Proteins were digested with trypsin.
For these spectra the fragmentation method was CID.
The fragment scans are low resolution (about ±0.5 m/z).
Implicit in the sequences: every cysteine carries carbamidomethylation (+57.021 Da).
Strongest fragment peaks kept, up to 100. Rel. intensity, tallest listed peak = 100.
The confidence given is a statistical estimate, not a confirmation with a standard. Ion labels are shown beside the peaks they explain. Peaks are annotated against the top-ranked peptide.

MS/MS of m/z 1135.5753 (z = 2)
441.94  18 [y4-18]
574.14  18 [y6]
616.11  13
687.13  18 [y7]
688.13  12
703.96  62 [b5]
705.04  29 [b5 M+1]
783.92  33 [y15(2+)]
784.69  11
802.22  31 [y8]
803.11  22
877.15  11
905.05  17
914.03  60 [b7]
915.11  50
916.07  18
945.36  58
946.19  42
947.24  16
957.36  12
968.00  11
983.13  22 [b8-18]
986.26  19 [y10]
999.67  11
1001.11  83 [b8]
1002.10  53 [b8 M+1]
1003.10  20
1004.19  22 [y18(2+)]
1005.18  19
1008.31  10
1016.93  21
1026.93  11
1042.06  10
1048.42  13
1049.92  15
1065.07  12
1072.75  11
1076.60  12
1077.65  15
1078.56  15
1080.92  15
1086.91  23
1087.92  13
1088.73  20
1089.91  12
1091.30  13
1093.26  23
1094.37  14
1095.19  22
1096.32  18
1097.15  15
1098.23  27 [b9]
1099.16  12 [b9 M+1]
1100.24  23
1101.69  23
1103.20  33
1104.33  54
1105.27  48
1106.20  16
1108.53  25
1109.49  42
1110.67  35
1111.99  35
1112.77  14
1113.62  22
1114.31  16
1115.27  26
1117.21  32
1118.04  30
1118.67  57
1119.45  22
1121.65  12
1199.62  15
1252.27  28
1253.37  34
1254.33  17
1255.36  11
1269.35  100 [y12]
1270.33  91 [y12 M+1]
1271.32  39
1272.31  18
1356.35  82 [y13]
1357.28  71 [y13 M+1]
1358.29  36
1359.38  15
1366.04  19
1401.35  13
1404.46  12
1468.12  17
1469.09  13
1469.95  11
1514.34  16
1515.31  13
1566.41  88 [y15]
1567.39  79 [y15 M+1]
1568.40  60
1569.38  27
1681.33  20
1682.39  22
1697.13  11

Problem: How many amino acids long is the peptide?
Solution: A total of 20 residues.

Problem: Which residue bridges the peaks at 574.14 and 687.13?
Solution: Delta = 112.99; match: leucine or isoleucine (L/I) (residue mass 113.08).

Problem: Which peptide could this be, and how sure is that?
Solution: FDYYDPISPWALDIGGSLIK
Reliability: almost certain

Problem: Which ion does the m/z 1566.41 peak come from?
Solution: m/z 1566.41 is y15: the last 15 residues (PISPWALDIGGSLIK), charge 1+.